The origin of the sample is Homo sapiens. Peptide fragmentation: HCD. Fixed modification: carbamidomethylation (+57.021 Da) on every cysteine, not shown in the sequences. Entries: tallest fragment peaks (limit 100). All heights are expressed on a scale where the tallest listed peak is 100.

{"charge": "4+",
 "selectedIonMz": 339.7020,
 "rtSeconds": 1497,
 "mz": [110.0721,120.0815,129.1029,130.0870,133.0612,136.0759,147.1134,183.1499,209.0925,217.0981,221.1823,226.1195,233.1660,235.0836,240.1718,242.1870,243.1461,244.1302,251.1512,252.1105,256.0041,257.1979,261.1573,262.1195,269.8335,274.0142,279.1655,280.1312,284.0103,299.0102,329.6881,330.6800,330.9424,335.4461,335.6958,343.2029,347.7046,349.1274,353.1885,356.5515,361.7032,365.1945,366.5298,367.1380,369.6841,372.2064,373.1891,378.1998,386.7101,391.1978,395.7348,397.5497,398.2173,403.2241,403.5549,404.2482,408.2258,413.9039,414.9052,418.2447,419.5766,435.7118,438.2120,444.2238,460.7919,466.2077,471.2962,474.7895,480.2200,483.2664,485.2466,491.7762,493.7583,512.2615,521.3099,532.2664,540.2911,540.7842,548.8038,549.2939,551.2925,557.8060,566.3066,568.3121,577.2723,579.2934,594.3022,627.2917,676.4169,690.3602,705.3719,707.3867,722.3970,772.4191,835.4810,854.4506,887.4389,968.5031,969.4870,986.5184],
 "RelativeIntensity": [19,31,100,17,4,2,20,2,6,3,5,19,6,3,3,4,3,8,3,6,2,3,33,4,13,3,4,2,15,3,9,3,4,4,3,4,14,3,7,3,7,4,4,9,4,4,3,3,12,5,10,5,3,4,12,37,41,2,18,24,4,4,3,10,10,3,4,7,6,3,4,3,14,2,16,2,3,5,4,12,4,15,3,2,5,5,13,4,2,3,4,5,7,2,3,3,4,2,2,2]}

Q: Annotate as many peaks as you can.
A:
immonium H	110.0721
immonium F	120.0815
y1-H2O	129.1029
y1-NH3	130.0870
y1	147.1134
b2	242.1870
y2-H2O	243.1461
y2-NH3	244.1302
int HL	251.1512
int NH	252.1105
y2	261.1573
int FN	262.1195
b7³⁺	279.1655
y5²⁺	329.6881
p-NH3⁴⁺	335.4461
p-NH3⁴⁺+i	335.6958
int NHL	365.1945
int DNH	367.1380
y9³⁺	372.2064
y6-NH3²⁺	378.1998
y6²⁺	386.7101
y3-NH3	391.1978
int HLF	398.2173
y3	408.2258
b7²⁺	418.2447
y7-NH3²⁺	435.7118
y7²⁺	444.2238
int VDNH	466.2077
b8²⁺	474.7895
int DNHL	480.2200
y8-NH3²⁺	485.2466
y8²⁺	493.7583
int NHLF	512.2615
y4	521.3099
y9-H2O²⁺	548.8038
y9-NH3²⁺	549.2939
y9²⁺	557.8060
y6	772.4191
b7	835.4810
y7	887.4389
y8-H2O	968.5031
y8-NH3	969.4870
y8	986.5184

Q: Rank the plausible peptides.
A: KIKVDNHLFNK
Reliability: 0.99
Competing matches: -

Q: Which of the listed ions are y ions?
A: y1, y2, y3, y4, y5, y6, y7, y8 and y9.

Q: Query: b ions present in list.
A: b2, b7 and b8.

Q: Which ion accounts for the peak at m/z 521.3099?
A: That peak, m/z 521.3099, is y4: the last 4 residues (LFNK), charge 1+.

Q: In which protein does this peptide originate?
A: Phosphatidylinositol 5-phosphate 4-kinase type-2 alpha (PIP4K2A, P48426), residues 71 to 81 (not unique: other genes encoding it, 1).